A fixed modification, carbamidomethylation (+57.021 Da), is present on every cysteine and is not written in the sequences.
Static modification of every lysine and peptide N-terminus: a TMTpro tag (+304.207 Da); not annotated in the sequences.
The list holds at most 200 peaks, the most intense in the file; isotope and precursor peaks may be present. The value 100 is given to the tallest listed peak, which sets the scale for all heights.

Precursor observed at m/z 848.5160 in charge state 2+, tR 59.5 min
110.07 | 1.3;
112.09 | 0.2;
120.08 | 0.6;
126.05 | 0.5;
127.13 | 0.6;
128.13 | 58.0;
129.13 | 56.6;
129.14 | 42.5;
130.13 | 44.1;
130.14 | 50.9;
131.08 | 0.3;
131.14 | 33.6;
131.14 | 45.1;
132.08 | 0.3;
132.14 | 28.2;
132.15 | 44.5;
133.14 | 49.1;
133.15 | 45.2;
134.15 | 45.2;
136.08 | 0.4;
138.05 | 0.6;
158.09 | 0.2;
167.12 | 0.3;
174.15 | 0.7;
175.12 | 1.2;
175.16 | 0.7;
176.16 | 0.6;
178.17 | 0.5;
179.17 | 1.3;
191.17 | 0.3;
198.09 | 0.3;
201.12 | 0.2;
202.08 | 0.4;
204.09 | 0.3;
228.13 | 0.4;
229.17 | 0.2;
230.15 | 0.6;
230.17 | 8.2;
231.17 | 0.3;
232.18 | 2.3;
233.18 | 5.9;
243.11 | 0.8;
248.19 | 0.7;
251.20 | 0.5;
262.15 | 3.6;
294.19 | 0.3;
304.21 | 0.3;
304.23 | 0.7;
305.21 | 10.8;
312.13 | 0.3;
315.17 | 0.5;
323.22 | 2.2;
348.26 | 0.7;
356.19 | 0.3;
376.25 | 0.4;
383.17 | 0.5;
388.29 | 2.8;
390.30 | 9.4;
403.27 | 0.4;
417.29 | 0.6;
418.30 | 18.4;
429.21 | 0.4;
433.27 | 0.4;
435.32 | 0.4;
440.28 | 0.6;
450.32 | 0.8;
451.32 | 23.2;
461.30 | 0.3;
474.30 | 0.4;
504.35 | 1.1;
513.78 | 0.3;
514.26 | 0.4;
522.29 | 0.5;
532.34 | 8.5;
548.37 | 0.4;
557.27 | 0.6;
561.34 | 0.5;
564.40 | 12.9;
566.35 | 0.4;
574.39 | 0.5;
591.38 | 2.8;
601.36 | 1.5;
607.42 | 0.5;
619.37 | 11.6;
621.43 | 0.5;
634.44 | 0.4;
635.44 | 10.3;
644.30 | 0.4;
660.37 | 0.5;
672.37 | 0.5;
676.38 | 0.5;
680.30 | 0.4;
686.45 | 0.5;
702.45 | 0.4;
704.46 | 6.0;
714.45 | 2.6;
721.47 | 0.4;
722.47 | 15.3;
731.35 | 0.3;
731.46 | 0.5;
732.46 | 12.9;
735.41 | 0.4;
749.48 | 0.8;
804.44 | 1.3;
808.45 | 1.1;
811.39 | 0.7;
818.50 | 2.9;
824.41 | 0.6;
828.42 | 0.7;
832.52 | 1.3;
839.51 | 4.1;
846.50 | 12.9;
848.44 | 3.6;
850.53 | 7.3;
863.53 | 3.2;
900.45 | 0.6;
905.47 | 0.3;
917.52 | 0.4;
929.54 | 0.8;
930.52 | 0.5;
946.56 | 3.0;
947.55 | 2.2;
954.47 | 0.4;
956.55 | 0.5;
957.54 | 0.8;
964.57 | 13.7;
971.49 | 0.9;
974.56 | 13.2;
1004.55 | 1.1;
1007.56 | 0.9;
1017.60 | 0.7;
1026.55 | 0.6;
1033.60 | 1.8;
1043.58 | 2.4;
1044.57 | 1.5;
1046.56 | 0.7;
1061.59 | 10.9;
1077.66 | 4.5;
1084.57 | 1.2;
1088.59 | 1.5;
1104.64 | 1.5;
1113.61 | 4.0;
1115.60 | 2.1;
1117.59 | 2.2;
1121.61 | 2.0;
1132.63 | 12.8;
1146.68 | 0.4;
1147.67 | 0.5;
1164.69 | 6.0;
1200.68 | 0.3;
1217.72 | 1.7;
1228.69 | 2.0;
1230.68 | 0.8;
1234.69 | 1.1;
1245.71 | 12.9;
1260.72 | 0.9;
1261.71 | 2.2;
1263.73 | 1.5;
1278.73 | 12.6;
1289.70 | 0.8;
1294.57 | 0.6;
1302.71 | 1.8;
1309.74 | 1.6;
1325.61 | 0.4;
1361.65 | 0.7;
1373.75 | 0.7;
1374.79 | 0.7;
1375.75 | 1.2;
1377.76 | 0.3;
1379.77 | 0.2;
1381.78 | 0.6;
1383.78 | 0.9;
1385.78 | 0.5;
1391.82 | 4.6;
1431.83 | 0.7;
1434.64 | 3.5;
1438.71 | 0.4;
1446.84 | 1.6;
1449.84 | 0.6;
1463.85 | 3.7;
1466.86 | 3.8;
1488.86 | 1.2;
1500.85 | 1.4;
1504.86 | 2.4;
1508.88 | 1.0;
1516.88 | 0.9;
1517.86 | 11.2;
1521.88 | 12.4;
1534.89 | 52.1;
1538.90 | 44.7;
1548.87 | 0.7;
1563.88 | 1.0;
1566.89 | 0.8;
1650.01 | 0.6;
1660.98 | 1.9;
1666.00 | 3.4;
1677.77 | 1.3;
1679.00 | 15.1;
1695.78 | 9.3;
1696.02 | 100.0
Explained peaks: y1 451.32, y2 564.40, y3 635.44, y4 722.47, y5 850.53, y6 964.57, y7 1077.66, y8 1164.69, y9 1278.73, b1 418.30, b2 532.34, b3 619.37, b4 732.46, b5 846.50, b6 974.56, b7 1061.59, b8 1132.63, b9 1245.71, y4-H2O 704.46, y5-H2O 832.52, y6-H2O 946.56, y6-NH3 947.55, y8-H2O 1146.68, y8-NH3 1147.67, y9-H2O 1260.72, y9-NH3 1261.71, b3-H2O 601.36, b4-H2O 714.45, b6-H2O 956.55, b6-NH3 957.54, b7-H2O 1043.58, b7-NH3 1044.57, b8-NH3 1115.60, b9-NH3 1228.69, a1 390.30, a2 504.35, a3 591.38, a5 818.50, a7 1033.60, a8 1104.64, a9 1217.72, parent-H2O(2+) 839.51, parent 1696.02, int(SL) 201.12, int(NS) 202.08, int(LN) 228.13, int(NQ) 243.11, int(NSL) 315.17, int(LNQ) 356.19, int(NSLN) 429.21, tag ion 305.21, reporter ion 127.13, reporter ion 128.13, reporter ion 129.13, reporter ion 129.14, reporter ion 130.13, reporter ion 130.14, reporter ion 131.14, reporter ion 131.14, reporter ion 132.14, reporter ion 132.15, reporter ion 133.14, reporter ion 133.15, reporter ion 134.15
ID: INSLNQSALK
Posterior probability: 99%
Close rivals: none found
Elemental formula: C62[13C]14H132N16[15N]4O22 | Error: -0.1 ppm | Taxon: Rattus norvegicus

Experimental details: Material from Rattus norvegicus was analysed. Enzymatic digestion was performed using trypsin. Spectrometer: Q Exactive HF.